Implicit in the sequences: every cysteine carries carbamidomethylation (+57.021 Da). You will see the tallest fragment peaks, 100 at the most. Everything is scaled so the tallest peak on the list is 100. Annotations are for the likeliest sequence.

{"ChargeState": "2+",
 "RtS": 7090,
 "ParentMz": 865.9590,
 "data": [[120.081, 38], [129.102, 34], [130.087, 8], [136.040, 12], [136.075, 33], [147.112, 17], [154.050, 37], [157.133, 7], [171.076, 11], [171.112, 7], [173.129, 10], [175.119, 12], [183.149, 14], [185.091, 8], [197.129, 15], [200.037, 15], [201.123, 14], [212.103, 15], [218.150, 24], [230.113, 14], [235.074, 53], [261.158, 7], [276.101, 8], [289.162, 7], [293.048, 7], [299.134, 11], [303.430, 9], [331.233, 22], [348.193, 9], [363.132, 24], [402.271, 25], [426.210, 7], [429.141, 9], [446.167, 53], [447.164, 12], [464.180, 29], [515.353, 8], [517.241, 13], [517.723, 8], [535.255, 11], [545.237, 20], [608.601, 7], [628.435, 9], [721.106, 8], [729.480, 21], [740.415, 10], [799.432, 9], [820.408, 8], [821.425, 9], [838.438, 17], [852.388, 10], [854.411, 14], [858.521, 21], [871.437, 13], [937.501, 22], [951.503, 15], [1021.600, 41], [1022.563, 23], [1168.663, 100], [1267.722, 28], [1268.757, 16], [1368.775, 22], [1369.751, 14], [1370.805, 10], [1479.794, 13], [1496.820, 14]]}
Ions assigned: y1 +K at 147.112, y2 +A at 218.150, y3 +L at 331.233, y4 +A at 402.271, y5 +L at 515.353, y6 +L at 628.435, y7 +T at 729.480, y8 +E at 858.521, y9 +Y at 1021.600, y10 +F at 1168.663, y11 +V at 1267.722, y12 +T at 1368.775, y13 +Q at 1496.820, b2 +SM(ox) at 235.074, b3 +Q at 363.132, b4 +T at 464.180, y1-H2O at 129.102, y1-NH3 at 130.087, y2-NH3 at 201.123, y13-NH3 at 1479.794, y13-NH3++ at 740.415, b2-CH4SO at 171.076, b3-CH4SO at 299.134, b4-H2O at 446.167, b5-H2O at 545.237, int. QT-H2O at 212.103, int. QT at 230.113, int. M(ox)Q at 276.101, int. TVF at 348.193, imm. F at 120.081, imm. Y at 136.075
Best hit: SM(ox)QTVFYETLLALAK, 0.99
PTMs: oxidation on M2
Molecular formula: C79H127N17O24S
Calculated mass: 1729.8961 Da
Explained intensity: 64%
Cleavages seen: 13 of 14
Protein match: Isoleucine--tRNA ligase (ileS, A0ABM5LW45)
Location: 739-753
Observed mass: 1729.903 Da

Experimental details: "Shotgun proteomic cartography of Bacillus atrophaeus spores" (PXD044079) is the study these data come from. Taxon: Bacillus atrophaeus ATCC 9372. Conditions of this sample: strain: ATCC 9372; material: spores; extract: SDS-PAGE single band, trypsin digest. Peptides were produced with trypsin as the protease. Source instrument: Q Exactive HF.